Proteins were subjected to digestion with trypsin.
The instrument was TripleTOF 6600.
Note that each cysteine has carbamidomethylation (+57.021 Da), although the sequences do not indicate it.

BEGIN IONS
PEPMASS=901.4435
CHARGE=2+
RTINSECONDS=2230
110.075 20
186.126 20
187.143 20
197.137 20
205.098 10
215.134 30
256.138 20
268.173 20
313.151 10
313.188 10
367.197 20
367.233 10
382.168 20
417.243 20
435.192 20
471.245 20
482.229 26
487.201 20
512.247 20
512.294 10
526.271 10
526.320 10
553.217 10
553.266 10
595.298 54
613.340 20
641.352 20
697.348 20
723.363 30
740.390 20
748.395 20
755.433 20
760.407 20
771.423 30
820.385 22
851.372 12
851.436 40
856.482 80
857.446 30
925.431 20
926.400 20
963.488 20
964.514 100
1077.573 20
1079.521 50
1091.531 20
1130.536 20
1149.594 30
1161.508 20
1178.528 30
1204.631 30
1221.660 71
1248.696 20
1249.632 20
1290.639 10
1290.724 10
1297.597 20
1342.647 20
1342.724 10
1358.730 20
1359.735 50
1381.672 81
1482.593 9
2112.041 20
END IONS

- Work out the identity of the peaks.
  y3 (367.197), y4 (482.229), y5 (595.298), y6 (723.363), y7 (851.436), y8 (964.514), y9 (1077.573), b10 (1079.521), y11-NH3 (1204.631), y11 (1221.660), y12 (1381.672)

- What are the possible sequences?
  TATFCSGILQQLDYGK, 0.99

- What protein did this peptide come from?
  RNA helicase (CEY00_Acc29081, A0A2R6PIM8), residues 92 to 107.

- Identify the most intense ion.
  At m/z 964.514: y8, corresponding to the last 8 residues (LQQLDYGK), charge 1+.